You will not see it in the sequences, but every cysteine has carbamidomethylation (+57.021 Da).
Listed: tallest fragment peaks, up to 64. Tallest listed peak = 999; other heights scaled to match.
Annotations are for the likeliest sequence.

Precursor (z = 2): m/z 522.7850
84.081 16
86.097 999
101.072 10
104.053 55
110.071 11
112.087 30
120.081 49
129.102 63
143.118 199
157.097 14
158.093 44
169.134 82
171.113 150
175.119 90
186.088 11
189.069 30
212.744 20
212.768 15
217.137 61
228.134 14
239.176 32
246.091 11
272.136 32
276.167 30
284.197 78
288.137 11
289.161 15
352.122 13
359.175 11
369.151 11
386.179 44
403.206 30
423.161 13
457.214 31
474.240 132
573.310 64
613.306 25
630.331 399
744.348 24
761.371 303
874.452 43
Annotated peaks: y1 (175.119), y2 (289.161), y3 (403.206), y4 (474.240), y5 (573.310), y6 (630.331), y7 (761.371), y8 (874.452), b2 (171.113), b3 (284.197), y1-NH3 (158.093), y2-NH3 (272.136), y3-NH3 (386.179), y4-NH3 (457.214), y6-NH3 (613.306), y7-NH3 (744.348), a2 (143.118), internal GV-CO (129.102), internal GV (157.097), internal AN (186.088), internal MG (189.069), internal GVA (228.134), internal MGV (288.137), internal MGVA (359.175), imm L/I (86.097), imm M (104.053), imm R-NH3 (112.087)
Candidate sequences:
1) GLIMGVANNR (confidence 0.99)
PTMs: none | Chemical formula: C43H77N15O13S | Theoretical neutral mass: 1043.5546 Da | Precursor mass error: +0.8 ppm | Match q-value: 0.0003

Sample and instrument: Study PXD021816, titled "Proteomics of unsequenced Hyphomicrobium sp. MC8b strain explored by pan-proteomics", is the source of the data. In terms of species, the sample is from Hyphomicrobium sp. MC8b. Cell pellets lysed in LDS buffer with bead beating; short SDS-PAGE, single gel band in-gel trypsin digestion; nanoLC C18 90-min gradient on Q Exactive HF, Top20 data-dependent HCD, label-free quantification. Sample conditions: strain: MC8b; material: cells; medium: mineral minimal medium; time: exponential phase; genome: PRJEB40967. Protein cleavage by trypsin. Acquired on Q Exactive HF.